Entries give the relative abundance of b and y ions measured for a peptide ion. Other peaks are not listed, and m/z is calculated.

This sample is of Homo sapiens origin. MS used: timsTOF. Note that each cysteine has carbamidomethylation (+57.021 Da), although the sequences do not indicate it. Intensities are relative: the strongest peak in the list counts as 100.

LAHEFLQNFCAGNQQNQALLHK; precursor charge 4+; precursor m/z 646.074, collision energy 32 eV
284.1717	25	y2
397.2558	45	y3
420.2242	51	b7^2+
451.2299	50	b4
476.2722	60	y8^2+
477.2456	40	b8^2+
510.3398	23	y4
540.3015	64	y9^2+
550.7798	73	b9^2+
581.3770	42	y5
597.3229	67	y10^2+
598.2984	61	b5
625.8336	59	y11^2+
661.3522	100	y12^2+
709.4355	43	y6
711.3824	38	b6
741.3676	76	y13^2+
814.9017	32	y14^2+
823.4785	64	y7
839.4410	38	b7
951.5370	35	y8
953.4839	52	b8
1036.4738	13	b18^2+
1193.6385	25	y10
1250.6600	22	y11

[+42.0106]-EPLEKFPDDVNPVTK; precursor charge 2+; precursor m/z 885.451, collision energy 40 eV
382.1973	63	b3
558.3246	100	y5
657.3930	57	y6
786.4033	43	b6
887.4469	60	y8
984.4996	71	y9
1113.5099	28	b9
1212.5782	33	b10

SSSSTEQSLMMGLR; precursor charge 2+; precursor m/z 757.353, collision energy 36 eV
288.2030	55	y2
345.2245	82	y3
450.1831	46	b5
476.2650	39	y4
579.2256	59	b6
607.3054	39	y5
707.2842	64	b7
720.3895	55	y6
794.3163	38	b8
807.4216	57	y7
935.4801	100	y8
1038.4408	27	b10
1064.5227	30	y9
1165.5704	65	y10
1169.4813	22	b11
1339.5868	19	b13
1339.6344	30	y12

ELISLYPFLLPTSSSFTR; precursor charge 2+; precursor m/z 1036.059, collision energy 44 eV
243.1339	54	b2
356.2180	40	b3
443.2500	34	b4
510.2671	90	y4
556.3341	68	b5
597.2991	81	y5
719.3974	70	b6
785.3788	79	y7
882.4316	86	y8
995.5156	75	y9
1076.6027	91	b9
1108.5997	100	y10
1255.6681	48	y11
1352.7208	69	y12
1515.7842	48	y13
1628.8683	79	y14

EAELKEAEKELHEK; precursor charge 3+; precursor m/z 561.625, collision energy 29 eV
276.1554	80	y2
330.1296	22	b3
392.2216	74	y6^2+
413.2143	64	y3
492.2614	48	y8^2+
526.2984	60	y4
556.7828	100	y9^2+
571.3086	51	b5
579.2878	89	b10^2+
620.8303	78	y10^2+
655.3409	53	y5
677.3723	60	y11^2+
700.3512	72	b6
704.3594	84	b12^2+
741.8936	81	y12^2+
768.8807	76	b13^2+
771.3883	44	b7
777.4121	53	y13^2+
783.4359	46	y6
900.4309	43	b8
912.4785	26	y7
983.5156	27	y8
1112.5582	31	y9
1157.5685	45	b10

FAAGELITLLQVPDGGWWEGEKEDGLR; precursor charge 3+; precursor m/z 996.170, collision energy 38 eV
359.1981	46	y6^2+
589.2940	44	y5
589.2980	48	b6
702.3821	54	b7
803.4298	100	b8
865.8921	64	y15^2+
915.4263	92	y16^2+
916.5139	54	b9
1092.5397	94	y19^2+
1143.0635	59	y20^2+
1199.6075	92	y21^2+
1256.7249	49	b12
1349.1796	58	y24^2+

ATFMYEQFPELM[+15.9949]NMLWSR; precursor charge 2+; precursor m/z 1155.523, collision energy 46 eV
448.2303	100	y3
614.2643	94	b5
871.3655	75	b7
953.4332	100	y7
1018.4339	44	b8
1292.6125	46	y10
1357.6133	71	b11
1439.6810	38	y11

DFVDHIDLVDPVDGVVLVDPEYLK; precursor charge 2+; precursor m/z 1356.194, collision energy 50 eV
614.2569	100	b5
649.3555	56	y5
727.3409	73	b6
764.3825	72	y6
863.4509	39	y7
955.4520	29	b8
1054.5204	50	b9
1169.5474	23	b10
1231.6932	44	y11
1445.7886	45	y13
1480.6954	38	b13

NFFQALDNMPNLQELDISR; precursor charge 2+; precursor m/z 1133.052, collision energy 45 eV
262.1186	61	b2
262.1510	76	y2
375.2350	100	y3
409.1870	57	b3
490.2620	77	y4
537.2456	68	b4
603.3461	84	y5
608.2827	75	b5
721.3668	84	b6
732.3887	48	y6
836.3937	94	b7
860.4472	46	y7
950.4366	88	b8
973.5313	49	y8
1081.4772	77	b9
1178.5299	29	b10
1184.6270	65	y10
1292.5729	69	b11
1315.6675	82	y11
1429.7104	72	y12
1544.7373	38	y13
1657.8214	87	y14
1662.7581	72	b14

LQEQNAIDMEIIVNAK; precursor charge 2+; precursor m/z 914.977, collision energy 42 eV
242.1499	100	b2
332.1928	38	y3
371.1925	48	b3
431.2613	43	y4
499.2511	55	b4
544.3453	17	y5
613.2940	29	b5
657.4294	55	y6
684.3311	17	b6
786.4720	39	y7
797.4152	55	b7
912.4421	23	b8
917.5125	13	y8
1032.5394	64	y9
1145.6234	22	y10
1172.5253	15	b10
1216.6606	13	y11
1330.7035	24	y12
1458.7621	21	y13
1497.7617	42	b13
1587.8047	16	y14

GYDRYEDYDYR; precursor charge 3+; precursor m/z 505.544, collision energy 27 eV
336.1190	16	b3
338.1823	62	y2
453.2092	27	y3
492.2201	12	b4
590.2569	14	y8^2+
616.2726	17	y4
647.7704	100	y9^2+
655.2834	12	b5
729.3021	18	y10^2+
731.2995	15	y5
784.3260	11	b6
860.3421	9	y6
899.3530	11	b7
1023.4054	10	y7

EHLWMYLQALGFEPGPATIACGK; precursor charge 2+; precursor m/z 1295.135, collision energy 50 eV
971.4979	77	y10
973.4600	86	b7
1247.6089	46	y12
1285.6398	98	b10
1304.6304	100	y13

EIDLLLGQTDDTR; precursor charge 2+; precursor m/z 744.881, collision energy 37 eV
243.1339	10	b2
276.1666	10	y2
358.1609	31	b3
391.1936	10	y3
471.2449	28	b4
506.2205	9	y4
584.3290	19	b5
607.2682	15	y5
697.4131	24	b6
735.3268	17	y6
754.4345	15	b7
792.3483	100	y7
882.4931	9	b8
905.4323	38	y8
1018.5164	11	y9
1131.6005	17	y10
1213.5947	9	b11
1246.6273	12	y11